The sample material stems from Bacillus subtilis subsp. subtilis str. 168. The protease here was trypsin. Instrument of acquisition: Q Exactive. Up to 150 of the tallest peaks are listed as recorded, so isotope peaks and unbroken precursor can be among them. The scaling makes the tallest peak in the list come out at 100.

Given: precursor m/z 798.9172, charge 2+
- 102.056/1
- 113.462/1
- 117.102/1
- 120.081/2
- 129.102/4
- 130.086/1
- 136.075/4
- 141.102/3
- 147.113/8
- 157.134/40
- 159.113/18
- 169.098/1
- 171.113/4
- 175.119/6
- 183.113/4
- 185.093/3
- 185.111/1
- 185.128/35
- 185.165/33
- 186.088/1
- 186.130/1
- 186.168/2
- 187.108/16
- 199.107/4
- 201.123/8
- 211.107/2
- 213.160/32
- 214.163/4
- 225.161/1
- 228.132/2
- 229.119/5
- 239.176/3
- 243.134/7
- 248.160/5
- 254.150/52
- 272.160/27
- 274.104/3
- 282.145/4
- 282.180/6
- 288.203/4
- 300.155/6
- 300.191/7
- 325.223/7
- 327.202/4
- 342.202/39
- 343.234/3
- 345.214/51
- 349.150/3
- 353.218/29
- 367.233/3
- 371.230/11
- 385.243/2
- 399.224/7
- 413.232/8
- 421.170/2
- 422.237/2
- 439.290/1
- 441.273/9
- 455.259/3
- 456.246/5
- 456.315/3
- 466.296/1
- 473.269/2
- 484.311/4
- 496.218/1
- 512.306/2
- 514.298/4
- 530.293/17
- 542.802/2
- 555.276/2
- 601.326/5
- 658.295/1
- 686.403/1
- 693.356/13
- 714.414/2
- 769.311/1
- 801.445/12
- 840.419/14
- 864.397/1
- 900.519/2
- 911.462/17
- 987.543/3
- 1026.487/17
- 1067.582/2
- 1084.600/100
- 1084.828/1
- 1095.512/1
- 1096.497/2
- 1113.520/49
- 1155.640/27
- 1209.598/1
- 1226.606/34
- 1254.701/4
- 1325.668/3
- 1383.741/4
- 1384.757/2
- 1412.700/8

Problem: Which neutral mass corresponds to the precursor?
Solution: 1595.820 Da, found by subtracting 1.00728 from the m/z and multiplying the difference by 2.

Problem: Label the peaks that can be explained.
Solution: imm(F) = 120.081; y1-18 = 129.102; y1-17 = 130.086; imm(Y) = 136.075; y1 = 147.113; a2 = 157.134; SV-28 internal = 159.113; SV-18 internal = 169.098; PT-28 internal = 171.113; LS-18 internal = 183.113; b2 = 185.128; VL-28 internal = 185.165; GQ internal = 186.088; b2 M+1 = 186.130; VL-28 internal M+1 = 186.168; SV internal = 187.108; PT internal = 199.107; LS internal = 201.123; VL internal = 213.160; VL internal M+1 = 214.163; y2 = 248.160; b3-18 = 254.150; b3 = 272.160; SDA internal = 274.104; LSV-18 internal = 282.180; LSV internal = 300.191; y3-18 = 327.202; a4 = 343.234; y3 = 345.214; YGQ internal = 349.150; b4-18 = 353.218; b4 = 371.230; SDAF internal = 421.170; y4-18 = 455.259; y4-17 = 456.246; a5 = 456.315; y4 = 473.269; b5 = 484.311; FYGQ internal = 496.218; y5 = 530.293; y6 = 693.356; y7 = 840.419; y8 = 911.462; y9 = 1026.487; y10-18 = 1095.512; y10-17 = 1096.497; y10 = 1113.520; y11 = 1226.606; y12 = 1325.668; y13 = 1412.700

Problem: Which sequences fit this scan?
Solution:
1. ALSVLSDAFYGQPTK (0.99)

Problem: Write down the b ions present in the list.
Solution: b2, b3, b4 and b5.

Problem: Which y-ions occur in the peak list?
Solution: y1, y2, y3, y4, y5, y6, y7, y8, y9, y10, y11, y12 and y13.

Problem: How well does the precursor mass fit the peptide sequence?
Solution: The theoretical m/z is 798.9170, which gives an error of +0.2 ppm.

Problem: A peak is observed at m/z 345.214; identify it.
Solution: Ion y3 is the peak at m/z 345.214: the last 3 residues (PTK), charge 1+.